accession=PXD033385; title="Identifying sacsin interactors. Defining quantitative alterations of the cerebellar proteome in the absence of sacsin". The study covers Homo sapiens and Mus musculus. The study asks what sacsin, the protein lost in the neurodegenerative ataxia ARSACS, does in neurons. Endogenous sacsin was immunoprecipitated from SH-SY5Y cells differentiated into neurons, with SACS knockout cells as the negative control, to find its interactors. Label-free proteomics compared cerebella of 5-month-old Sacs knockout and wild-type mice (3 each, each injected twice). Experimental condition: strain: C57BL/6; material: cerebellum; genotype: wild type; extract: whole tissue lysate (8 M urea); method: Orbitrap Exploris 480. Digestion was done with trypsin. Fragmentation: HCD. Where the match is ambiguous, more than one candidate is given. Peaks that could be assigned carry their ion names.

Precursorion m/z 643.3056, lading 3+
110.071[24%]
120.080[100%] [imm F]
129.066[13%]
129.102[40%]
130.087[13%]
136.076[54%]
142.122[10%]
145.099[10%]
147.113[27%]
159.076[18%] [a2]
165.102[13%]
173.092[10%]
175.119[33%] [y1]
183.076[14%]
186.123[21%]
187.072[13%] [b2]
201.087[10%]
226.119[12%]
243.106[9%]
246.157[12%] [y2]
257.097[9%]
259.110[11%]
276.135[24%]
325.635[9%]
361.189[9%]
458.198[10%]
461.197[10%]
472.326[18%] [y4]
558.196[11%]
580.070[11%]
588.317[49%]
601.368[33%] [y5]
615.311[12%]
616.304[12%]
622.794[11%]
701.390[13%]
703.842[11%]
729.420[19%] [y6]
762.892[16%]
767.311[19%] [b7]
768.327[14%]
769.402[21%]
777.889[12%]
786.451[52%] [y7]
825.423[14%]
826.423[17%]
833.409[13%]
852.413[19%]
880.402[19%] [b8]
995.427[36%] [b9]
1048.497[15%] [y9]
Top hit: ADRFSSCIDM(ox)GQELLAR
Estimated confidence: 99%
Other candidates: none
Mods: oxidation on M10
Formula: C79H130N24O28S2
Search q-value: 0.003
Observed mass: 1926.895 Da
Residues the ladder does not order: A1-D2, R3-C7